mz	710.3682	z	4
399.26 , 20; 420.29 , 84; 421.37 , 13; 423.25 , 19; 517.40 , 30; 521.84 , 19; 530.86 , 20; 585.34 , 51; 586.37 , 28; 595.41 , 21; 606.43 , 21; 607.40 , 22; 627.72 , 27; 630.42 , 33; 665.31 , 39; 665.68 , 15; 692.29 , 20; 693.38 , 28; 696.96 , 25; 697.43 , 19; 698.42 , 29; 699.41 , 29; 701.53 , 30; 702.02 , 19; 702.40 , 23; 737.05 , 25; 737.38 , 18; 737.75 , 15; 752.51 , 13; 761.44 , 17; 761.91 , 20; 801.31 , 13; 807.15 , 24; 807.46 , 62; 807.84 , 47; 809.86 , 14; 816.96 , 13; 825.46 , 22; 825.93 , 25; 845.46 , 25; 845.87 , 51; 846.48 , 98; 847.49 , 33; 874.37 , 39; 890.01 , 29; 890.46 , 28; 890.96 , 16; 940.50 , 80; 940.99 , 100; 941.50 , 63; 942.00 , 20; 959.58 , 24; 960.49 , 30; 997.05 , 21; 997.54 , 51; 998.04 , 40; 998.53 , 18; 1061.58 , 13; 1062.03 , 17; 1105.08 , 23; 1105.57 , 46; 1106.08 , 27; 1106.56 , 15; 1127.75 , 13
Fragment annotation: 399.26 y3 +SHR, 585.34 y4 +W, 698.42 y5 +L, 845.46 y6 +F, 960.49 y7 +D, 696.96 y8^2 +K[iTRAQ8plex], 761.91 y9^2 +E, 825.93 y10^2 +Q, 890.01 y11^2 +E, 940.50 y12^2 +T, 997.05 y13^2 +I, 665.31 y13^3, 1061.58 y14^2 +E, 1105.08 y15^2 +S, 807.46 y17^3 +PL, 420.29 b1 +[iTRAQ8plex]-D, 517.40 b2 +P, 630.42 b3 +L, 846.48 b5 +SE, 959.58 b6 +I, 1127.75 b14^2, 699.41 b4-H2O, 421.37 b1 iso1, 847.49 b5 iso1
Best hit: [iTRAQ8plex]-DPLSEITEQEK[iTRAQ8plex]DFLWSHR (confidence 99%)
Elemental formula: C113[13C]14H196N32[15N]2O39
Mass error: -13.1 ppm
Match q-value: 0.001
Protein: Phosphatidylinositol 4,5-bisphosphate 3-kinase catalytic subunit alpha isoform (Pik3ca, P42337)
Precursor neutral mass: 2837.444 Da
Residues the ladder does not order: S16-R18

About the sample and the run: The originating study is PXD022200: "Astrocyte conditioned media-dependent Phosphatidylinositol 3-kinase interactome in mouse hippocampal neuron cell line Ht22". Sample species: Mus musculus. The study asks which proteins bind neuronal PI3K in response to astrocyte-secreted signals. The sample: strain: Ht22; material: cells; extract: PI3K p85 immunoprecipitate; mixed channels: astrocyte conditioned media x3, cell-free media x3, blocking-peptide negative control. The protease here was trypsin. Instrument: Orbitrap Fusion, CID. Fragment masses are of low resolution, good to about 0.5 m/z.